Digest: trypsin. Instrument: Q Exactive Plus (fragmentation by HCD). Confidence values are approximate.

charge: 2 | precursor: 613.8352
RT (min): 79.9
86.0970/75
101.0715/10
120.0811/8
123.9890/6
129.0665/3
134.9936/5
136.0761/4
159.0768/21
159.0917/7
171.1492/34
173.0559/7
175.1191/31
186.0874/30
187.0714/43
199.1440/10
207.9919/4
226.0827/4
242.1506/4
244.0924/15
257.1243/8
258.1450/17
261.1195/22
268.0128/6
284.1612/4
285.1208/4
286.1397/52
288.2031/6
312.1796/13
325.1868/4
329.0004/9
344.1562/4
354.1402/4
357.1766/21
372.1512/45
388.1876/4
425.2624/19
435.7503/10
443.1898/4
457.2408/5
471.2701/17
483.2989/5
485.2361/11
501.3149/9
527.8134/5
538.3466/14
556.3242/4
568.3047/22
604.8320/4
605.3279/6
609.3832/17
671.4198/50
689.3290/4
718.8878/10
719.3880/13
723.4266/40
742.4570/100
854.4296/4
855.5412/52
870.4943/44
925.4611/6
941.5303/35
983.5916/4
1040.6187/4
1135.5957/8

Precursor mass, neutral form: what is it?
The calculation (m/z − 1.00728) × 2 returns 1225.656 Da.

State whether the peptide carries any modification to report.
None to report.

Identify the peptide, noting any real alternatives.
* DGLAFNAILHR (high, 99%)

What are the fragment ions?
86.0970 imm. L/I; 120.0811 imm. F; 173.0559 b2+; 175.1191 y1+; 186.0874 NA internal; 242.1506 GLA internal; 258.1450 a3+; 286.1397 b3+; 312.1796 y2+; 357.1766 b4+; 425.2624 y3+; 435.7503 y7++; 471.2701 y8++; 527.8134 y9++; 538.3466 y4+; 556.3242 y10++; 604.8320 precursor-H2O++; 605.3279 precursor-NH3++; 609.3832 y5+; 689.3290 b7+; 723.4266 y6+; 870.4943 y7+; 941.5303 y8+